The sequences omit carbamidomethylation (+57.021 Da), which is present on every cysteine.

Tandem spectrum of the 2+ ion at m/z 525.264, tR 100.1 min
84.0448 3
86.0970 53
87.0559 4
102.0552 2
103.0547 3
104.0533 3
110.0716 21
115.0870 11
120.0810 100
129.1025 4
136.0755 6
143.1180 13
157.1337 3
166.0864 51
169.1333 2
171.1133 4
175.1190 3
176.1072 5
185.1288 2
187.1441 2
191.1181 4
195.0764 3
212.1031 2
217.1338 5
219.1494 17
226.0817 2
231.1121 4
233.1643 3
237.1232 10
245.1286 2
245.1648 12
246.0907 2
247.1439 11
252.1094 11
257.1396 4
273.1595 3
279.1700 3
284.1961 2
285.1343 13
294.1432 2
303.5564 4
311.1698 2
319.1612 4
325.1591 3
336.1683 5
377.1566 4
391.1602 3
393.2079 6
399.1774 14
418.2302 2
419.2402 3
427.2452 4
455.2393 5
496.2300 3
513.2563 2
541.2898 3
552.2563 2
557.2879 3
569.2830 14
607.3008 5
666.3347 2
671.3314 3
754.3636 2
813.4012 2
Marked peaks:
| m/z | ion |
|---|---|
| 166.0864 | y1 |
| 237.1232 | y2 |
| 171.1133 | b2 |
| 455.2393 | b4 |
| 569.2830 | b5 |
| 666.3347 | b6 |
| 813.4012 | b7 |
| 552.2563 | b5-NH3 |
| 325.1591 | b6-NH3++ |
| 143.1180 | a2 |
| 427.2452 | a4 |
| 541.2898 | a5 |
| 212.1031 | internal NP |
| 217.1338 | internal PF-CO |
| 245.1286 | internal PF |
| 252.1094 | internal HN |
| 257.1396 | internal FH-CO |
| 285.1343 | internal FH |
| 399.1774 | internal FHN |
| 496.2300 | internal FHNP |
| 86.0970 | immonium L/I |
| 87.0559 | immonium N |
| 110.0716 | immonium H |
| 120.0810 | immonium F |
What it could be:
1. GIFHNPFAF (prob. 0.98)
Chemical formula: C53H68N12O11
Calculated mass: 1048.5131 Da
Intensity explained: 68%
Cleavages seen: 6 of 8
Observed mass: 1048.513 Da
Termini: one end was not made by the enzyme
Residues the ladder does not order: G1-I2, F3-H4

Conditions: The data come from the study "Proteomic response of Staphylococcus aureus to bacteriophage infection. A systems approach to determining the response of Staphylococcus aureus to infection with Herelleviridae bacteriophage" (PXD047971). Organism(s): Staphylococcus aureus. Experimental condition: strain: SA191REV (sequence type 239); material: cells; medium: LB. Digestion of the proteins employed trypsin. Run on Q Exactive HF.